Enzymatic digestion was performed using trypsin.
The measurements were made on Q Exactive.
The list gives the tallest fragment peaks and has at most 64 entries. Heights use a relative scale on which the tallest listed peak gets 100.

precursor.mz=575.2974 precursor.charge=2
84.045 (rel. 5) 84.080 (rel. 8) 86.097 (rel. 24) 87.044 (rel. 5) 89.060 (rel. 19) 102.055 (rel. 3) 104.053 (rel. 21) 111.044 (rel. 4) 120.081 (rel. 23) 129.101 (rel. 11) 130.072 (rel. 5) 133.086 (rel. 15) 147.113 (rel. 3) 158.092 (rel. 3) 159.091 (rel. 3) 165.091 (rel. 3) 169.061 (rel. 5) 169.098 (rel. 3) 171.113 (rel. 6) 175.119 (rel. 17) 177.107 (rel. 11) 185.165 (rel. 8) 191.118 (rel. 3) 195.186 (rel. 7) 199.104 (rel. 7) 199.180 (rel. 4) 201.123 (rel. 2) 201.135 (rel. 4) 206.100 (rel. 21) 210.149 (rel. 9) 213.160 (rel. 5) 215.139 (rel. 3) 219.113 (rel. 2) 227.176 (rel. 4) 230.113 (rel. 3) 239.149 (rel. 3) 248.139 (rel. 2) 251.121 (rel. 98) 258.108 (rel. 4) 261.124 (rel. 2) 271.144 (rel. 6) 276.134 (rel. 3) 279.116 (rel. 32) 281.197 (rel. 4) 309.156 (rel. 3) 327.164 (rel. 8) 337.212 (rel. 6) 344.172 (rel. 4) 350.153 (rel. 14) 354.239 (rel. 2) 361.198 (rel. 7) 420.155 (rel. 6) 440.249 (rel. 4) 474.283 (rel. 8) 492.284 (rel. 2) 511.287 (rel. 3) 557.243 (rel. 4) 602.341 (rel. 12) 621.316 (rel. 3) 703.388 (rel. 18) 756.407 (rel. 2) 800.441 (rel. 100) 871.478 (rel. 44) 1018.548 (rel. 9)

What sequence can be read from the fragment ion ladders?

The precursor has m/z 575.2974 and charge 2+, which gives a neutral mass of 1148.580 Da.

y-ion series, C-terminus onward, starting at 19.018 (water plus a proton):
y1 175.119: +156.101 = R
y2 361.198: +186.079 = W
y3 474.283: +113.085 = L/I
y4 602.341: +128.058 = Q
y5 703.388: +101.047 = T
y6 800.441: +97.053 = P
y7 871.478: +71.037 = A
y8 1018.548: +147.070 = F
From the final y ion to the whole peptide (MH+): 131.04 = M

b series, N-terminal residue first, counted from a proton (1.007):
b2 279.116: +278.109 = tentatively D + Y, or F + M, order unknown
b3 350.153: +71.037 = A

Matched peptide: MFAPTQIWR. Calculated mass: 1148.580 Da. The masses do not tell L from I, so that choice is not read from the ladders.

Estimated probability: 0.99
Matched peaks: 84.05: immonium Q-NH3, 86.10: immonium L/I, 104.05: immonium M, 120.08: immonium F, 158.09: y1-NH3, 159.09: immonium W, 169.10: int. AP, 175.12: y1, 191.12: int. FA-CO, 219.11: int. FA, 230.11: int. TQ, 251.12: a2, 279.12: b2, 309.16: int. PTQ-H2O, 327.16: int. PTQ, 344.17: y2-NH3, 350.15: b3, 361.20: y2, 440.25: int. PTQI, 474.28: y3, 602.34: y4, 703.39: y5, 800.44: y6, 871.48: y7, 1018.55: y8